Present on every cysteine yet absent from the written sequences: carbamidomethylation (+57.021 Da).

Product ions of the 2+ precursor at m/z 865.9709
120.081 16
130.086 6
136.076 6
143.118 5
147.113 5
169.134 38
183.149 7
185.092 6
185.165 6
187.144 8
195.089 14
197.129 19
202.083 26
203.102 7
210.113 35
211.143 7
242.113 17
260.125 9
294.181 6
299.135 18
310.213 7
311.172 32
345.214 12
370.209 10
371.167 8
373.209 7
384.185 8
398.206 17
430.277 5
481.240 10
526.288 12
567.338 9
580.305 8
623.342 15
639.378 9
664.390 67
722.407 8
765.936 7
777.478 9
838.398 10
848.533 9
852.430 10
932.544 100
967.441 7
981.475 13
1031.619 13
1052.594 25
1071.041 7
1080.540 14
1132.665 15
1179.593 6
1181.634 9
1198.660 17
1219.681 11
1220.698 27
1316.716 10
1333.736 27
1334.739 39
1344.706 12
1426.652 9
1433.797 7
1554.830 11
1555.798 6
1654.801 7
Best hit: SNPVNSTVPIVSEIFK [0.99]
Mods: none
Formula: C78H127N19O25
Monoisotopic mass: 1729.9251 Da
Error: +1.3 ppm
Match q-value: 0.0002
Measured neutral mass: 1729.927 Da
Cleavage: one end was not made by the enzyme
Annotated peaks:
147.113  y(1)
294.181  y(2)
623.342  y(5)
722.407  y(6)
932.544  y(8)
1031.619  y(9)
1132.665  y(10)
1219.681  y(11)
1333.736  y(12)
202.083  b(2)
299.135  b(3)
398.206  b(4)
130.086  y(1)-NH3
1316.716  y(12)-NH3
370.209  a(4)
310.213  int VPI
311.172  int NPV
526.288  int PIVSE
120.081  Imm-F
1334.739  y(12) M+1

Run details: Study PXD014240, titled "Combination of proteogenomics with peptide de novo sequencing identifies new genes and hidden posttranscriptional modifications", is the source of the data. organism=Sordaria macrospora. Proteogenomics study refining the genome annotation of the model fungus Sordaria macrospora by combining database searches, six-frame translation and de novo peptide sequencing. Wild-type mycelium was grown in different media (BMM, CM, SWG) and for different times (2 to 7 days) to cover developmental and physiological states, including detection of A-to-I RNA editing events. Sample details: strain: R19027 (wild type); genotype: wild type; genome: PRJNA391581; material: mycelium; time: 7 days; medium: BMM liquid medium; method: trypsin digestion, pH 8. For digestion, trypsin was used.